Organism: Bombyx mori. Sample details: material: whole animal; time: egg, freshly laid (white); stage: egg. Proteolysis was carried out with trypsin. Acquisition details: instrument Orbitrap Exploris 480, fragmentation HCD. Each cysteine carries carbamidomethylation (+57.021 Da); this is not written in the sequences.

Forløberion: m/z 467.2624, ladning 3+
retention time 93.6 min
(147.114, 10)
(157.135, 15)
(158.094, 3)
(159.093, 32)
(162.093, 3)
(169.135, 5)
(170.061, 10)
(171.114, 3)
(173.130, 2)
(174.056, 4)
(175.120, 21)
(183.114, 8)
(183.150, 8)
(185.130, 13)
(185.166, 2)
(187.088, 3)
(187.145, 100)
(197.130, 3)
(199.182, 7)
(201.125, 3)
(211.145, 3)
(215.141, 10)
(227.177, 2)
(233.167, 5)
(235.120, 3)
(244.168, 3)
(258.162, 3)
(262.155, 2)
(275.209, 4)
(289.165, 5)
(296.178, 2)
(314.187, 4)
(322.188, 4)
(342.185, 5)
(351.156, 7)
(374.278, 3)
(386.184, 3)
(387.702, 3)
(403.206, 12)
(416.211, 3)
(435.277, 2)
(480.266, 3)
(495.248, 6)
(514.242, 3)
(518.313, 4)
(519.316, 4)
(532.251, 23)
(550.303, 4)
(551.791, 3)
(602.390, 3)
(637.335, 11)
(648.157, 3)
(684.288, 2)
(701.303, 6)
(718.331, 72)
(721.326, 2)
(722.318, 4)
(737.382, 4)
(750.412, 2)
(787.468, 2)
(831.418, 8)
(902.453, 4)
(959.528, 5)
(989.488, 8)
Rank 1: LALLSAGHSFLDR
Estimated confidence: secure
Modifications: none
Theoretical neutral mass: 1398.7619 Da
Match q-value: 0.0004
Source protein: Protein hook (A0A8R2QRQ5)
Residues: 649-661
Protein's organism: Bombyx mori
Observed mass: 1398.765 Da
Ion assignments:
(147.114, 10) = none
(157.135, 15) = a2
(158.094, 3) = y1-NH3
(159.093, 32) = none
(162.093, 3) = none
(169.135, 5) = none
(170.061, 10) = none
(171.114, 3) = none
(173.130, 2) = none
(174.056, 4) = none
(175.120, 21) = y1
(183.114, 8) = none
(183.150, 8) = none
(185.130, 13) = b2
(185.166, 2) = none
(187.088, 3) = none
(187.145, 100) = none
(197.130, 3) = none
(199.182, 7) = none
(201.125, 3) = none
(211.145, 3) = none
(215.141, 10) = none
(227.177, 2) = none
(233.167, 5) = none
(235.120, 3) = none
(244.168, 3) = none
(258.162, 3) = none
(262.155, 2) = none
(275.209, 4) = none
(289.165, 5) = none
(296.178, 2) = none
(314.187, 4) = none
(322.188, 4) = none
(342.185, 5) = none
(351.156, 7) = none
(374.278, 3) = none
(386.184, 3) = none
(387.702, 3) = y6²⁺
(403.206, 12) = none
(416.211, 3) = y7²⁺
(435.277, 2) = none
(480.266, 3) = none
(495.248, 6) = y9²⁺
(514.242, 3) = none
(518.313, 4) = none
(519.316, 4) = none
(532.251, 23) = none
(550.303, 4) = y4
(551.791, 3) = y10²⁺
(602.390, 3) = none
(637.335, 11) = y5
(648.157, 3) = none
(684.288, 2) = none
(701.303, 6) = none
(718.331, 72) = none
(721.326, 2) = none
(722.318, 4) = none
(737.382, 4) = none
(750.412, 2) = none
(787.468, 2) = none
(831.418, 8) = y7
(902.453, 4) = y8
(959.528, 5) = none
(989.488, 8) = y9